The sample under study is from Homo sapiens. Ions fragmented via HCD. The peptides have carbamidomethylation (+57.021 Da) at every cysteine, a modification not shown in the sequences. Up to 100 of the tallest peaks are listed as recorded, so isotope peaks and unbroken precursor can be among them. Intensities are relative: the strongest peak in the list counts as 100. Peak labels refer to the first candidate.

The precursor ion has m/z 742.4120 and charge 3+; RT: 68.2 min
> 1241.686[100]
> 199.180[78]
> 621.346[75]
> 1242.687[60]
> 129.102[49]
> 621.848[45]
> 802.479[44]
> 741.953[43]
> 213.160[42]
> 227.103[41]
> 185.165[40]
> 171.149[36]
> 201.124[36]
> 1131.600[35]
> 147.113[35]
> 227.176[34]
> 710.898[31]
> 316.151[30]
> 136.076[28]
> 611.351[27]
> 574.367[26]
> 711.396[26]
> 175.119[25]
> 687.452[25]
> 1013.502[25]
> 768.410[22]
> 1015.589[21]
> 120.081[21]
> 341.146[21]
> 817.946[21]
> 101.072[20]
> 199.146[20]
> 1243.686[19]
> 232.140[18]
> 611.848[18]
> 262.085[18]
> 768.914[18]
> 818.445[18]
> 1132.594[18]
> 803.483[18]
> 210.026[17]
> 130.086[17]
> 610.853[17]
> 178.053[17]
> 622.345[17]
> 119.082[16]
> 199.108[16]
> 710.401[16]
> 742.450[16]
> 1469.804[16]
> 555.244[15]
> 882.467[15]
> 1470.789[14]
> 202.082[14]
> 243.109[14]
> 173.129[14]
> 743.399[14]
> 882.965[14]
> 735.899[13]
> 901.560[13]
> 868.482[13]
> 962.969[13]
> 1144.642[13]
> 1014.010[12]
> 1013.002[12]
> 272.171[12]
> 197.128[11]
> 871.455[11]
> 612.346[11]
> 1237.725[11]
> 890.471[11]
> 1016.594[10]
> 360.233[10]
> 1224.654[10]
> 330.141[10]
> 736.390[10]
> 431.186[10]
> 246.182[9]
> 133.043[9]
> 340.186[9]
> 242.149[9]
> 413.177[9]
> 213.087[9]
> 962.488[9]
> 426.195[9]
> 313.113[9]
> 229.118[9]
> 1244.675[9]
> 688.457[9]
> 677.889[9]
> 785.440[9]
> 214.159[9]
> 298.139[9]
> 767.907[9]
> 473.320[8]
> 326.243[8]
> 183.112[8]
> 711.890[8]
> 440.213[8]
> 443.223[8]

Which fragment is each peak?
mz,ion
175.119,y1
232.140,y2
360.233,y3
473.320,y4
574.367,y5
687.452,y6
802.479,y7
1015.589,y9
1144.642,y10
1241.686,y11
621.346,y11++
677.889,y12++
1469.804,y13
227.176,b2
871.455,b8
1224.654,y11-NH3
199.180,a2
298.139,int TVD-H2O
316.151,int TVD
330.141,int SNQ
340.186,int IPE
341.146,int PEN
431.186,int SNQT
440.213,int PENV
443.223,int LSNQ
555.244,int PENVD
101.072,imm. Q
621.848,y11++ isotope
622.345,y11++ 2nd isotope
688.457,y6 isotope
803.483,y7 isotope
1016.594,y9 isotope
1242.687,y11 isotope
1243.686,y11 2nd isotope

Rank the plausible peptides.
ILSNQTVDIPENVDITLKGR (0.99)